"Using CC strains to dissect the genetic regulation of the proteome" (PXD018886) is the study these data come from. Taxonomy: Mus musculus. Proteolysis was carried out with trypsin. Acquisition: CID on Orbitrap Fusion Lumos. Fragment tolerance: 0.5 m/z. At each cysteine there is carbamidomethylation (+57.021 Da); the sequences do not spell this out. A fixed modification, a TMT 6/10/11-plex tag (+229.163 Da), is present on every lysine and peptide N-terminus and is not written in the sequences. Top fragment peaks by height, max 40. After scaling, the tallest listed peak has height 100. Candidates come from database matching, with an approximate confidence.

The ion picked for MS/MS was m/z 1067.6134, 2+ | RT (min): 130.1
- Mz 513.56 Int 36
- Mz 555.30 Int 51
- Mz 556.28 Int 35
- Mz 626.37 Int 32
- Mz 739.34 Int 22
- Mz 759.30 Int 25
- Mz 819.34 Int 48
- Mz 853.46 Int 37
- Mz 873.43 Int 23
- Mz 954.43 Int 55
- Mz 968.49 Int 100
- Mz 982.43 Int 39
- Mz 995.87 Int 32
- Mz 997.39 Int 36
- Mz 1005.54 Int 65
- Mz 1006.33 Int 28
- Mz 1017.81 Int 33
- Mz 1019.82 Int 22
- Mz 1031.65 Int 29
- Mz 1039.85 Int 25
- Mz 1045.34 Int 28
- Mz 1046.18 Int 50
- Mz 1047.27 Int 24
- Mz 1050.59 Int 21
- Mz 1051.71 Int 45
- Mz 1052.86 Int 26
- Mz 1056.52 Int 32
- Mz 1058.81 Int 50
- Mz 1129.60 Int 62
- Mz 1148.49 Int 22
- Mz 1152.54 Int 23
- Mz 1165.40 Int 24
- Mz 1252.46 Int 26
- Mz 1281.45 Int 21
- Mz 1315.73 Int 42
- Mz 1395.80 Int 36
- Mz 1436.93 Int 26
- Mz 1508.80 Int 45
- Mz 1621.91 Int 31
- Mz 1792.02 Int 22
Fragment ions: 819.34 (y6) | 1005.54 (y8) | 1152.54 (y9) | 1281.45 (y10) | 1395.80 (y11) | 1508.80 (y12) | 1621.91 (y13) | 1792.02 (y15) | 513.56 (b3) | 626.37 (b4) | 739.34 (b5) | 853.46 (b6) | 982.43 (b7) | 1129.60 (b8) | 1315.73 (b10) | 1058.81 (precursor-H2O 2+)
Candidate: IAVILNEFGEGSAVEK (99%)
Chemical formula: C91[13C]8H162N20[15N]2O29
Theoretical neutral mass: 2133.2087 Da
Precursor error: +1.7 ppm
Backbone bonds with an ion: 8 of 15